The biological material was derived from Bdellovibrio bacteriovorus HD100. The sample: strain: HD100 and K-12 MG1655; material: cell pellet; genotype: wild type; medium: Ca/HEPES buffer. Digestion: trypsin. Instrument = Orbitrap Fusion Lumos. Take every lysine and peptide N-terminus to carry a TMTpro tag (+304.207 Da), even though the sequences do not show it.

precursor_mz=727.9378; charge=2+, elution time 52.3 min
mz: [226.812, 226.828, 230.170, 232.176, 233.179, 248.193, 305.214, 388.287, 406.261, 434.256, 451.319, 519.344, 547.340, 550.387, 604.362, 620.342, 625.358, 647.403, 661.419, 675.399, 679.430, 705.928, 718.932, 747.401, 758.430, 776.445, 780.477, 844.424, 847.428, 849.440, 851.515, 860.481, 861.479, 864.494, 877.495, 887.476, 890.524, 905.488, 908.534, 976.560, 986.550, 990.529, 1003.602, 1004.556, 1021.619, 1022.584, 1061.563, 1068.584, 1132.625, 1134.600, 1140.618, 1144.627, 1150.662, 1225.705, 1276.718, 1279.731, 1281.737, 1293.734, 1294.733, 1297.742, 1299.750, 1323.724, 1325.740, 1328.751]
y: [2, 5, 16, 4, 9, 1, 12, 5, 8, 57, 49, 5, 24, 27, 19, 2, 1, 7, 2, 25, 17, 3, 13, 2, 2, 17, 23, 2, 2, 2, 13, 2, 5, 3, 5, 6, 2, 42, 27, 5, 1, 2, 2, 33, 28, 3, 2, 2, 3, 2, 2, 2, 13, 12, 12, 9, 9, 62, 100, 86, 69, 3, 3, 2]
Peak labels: 451.319 -> y1 | 550.387 -> y2 | 679.430 -> y3 | 780.477 -> y4 | 851.515 -> y5 | 908.534 -> y6 | 1021.619 -> y7 | 434.256 -> b1 | 547.340 -> b2 | 604.362 -> b3 | 675.399 -> b4 | 776.445 -> b5 | 905.488 -> b6 | 1004.556 -> b7 | 661.419 -> y3-H2O | 890.524 -> y6-H2O | 1003.602 -> y7-H2O | 758.430 -> b5-H2O | 887.476 -> b6-H2O | 986.550 -> b7-H2O | 406.261 -> a1 | 519.344 -> a2 | 647.403 -> a4 | 877.495 -> a6 | 976.560 -> a7 | 718.932 -> parent-H2O++ | 305.214 -> tag ion
Proposed peptides:
#1 ELGATEVK (very high)
PTMs: only the fixed ones; Formula: C52[13C]14H113N11[15N]4O20; Error: -1.8 ppm; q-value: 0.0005; Species: Bdellovibrio bacteriovorus; Residues whose order the peaks leave open: none